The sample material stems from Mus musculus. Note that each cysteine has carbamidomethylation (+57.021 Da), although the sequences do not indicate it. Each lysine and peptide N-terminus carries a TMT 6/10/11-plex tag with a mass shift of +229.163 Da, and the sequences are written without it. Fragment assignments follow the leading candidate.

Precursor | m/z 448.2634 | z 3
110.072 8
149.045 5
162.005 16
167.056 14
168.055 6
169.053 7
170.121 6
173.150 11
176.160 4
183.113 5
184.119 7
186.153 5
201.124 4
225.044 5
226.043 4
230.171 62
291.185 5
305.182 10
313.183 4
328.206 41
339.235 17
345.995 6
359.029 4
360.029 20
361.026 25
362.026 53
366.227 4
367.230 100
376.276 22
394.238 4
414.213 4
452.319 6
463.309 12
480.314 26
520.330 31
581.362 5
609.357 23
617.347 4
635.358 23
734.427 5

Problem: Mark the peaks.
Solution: imm(H) 110.07, b(1)²⁺ 184.12, intact tag 230.17, b(3)²⁺ 305.18, a(1) 339.24, b(1) 367.23, y(1) 376.28, a(2) 452.32, y(2) 463.31, b(2) 480.31, y(3) 520.33, a(3) 581.36, b(3) 609.36, y(4)-H2O 617.35, y(4) 635.36, y(5) 734.43

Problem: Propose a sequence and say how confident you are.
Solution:
1. HIEVN[Deamidated]GSK | secure

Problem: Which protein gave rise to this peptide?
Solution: Fibroblast growth factor receptor 1 (Fgfr1, P16092), residues 292 to 299.